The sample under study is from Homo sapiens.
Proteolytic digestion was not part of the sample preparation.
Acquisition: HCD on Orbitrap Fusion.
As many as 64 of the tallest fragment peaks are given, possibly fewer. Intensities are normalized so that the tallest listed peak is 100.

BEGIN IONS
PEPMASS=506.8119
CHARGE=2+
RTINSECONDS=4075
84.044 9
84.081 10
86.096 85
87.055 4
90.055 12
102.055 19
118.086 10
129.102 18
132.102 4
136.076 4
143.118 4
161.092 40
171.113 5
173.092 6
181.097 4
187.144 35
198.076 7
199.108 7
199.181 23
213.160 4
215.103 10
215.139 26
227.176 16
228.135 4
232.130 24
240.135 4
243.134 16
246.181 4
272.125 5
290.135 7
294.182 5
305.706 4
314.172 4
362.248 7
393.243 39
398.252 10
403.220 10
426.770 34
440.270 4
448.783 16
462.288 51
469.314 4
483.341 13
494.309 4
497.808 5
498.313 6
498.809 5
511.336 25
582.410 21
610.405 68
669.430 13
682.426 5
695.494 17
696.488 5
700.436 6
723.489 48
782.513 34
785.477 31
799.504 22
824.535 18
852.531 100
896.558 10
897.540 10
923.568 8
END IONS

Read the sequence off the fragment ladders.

Converting the precursor at m/z 506.8119 (2+) to neutral mass gives 1011.609 Da.

Beginning at water plus a proton (19.018), read the y ions from the C-terminus:
y1 90.055: +71.037 = A
y2 161.092: +71.037 = A
y3 290.135: +129.043 = E
y4 403.220: +113.085 = L/I
MH+ exceeds the last y ion by 609.40, corresponding to a gap of unknown composition

b-ion ladder, read starting at the N-terminus, from a single proton (1.007):
b ion 398.252: +397.245 = a gap of unknown composition
b ion 511.336: +113.084 = L/I
b ion 610.405: +99.069 = V
b ion 723.489: +113.084 = L/I
b ion 852.531: +129.042 = E
b ion 923.568: +71.037 = A
Going from the last b ion to the whole peptide (MH+ minus water): 71.04 = A

From these steps alone: <397.245>LVLEAA. L = Leu or Ile.

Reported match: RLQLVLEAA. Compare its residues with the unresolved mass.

The gap of 397.245 is RLQ, calculated 397.244.
Total: 1011.608 Da calculated, 1011.609 Da from the precursor.

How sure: confident, 99%
Matched peaks:
y1 90.055
y2 161.092
y3 290.135
y4 403.220
b3 398.252
b4 511.336
b5 610.405
b5++ 305.706
b6 723.489
b6++ 362.248
b7 852.531
b7++ 426.770
b8 923.568
b8++ 462.288
y3-H2O 272.125
b4-NH3 494.309
a4 483.341
a5 582.410
a6 695.494
a7 824.535
prec-H2O++ 497.808
internal LV 213.160
internal LE-CO 215.139
internal LE 243.134
internal LEA 314.172
immonium E-H2O 84.044
immonium L/I 86.096
immonium E 102.055
prec-H2O++ isotope 498.313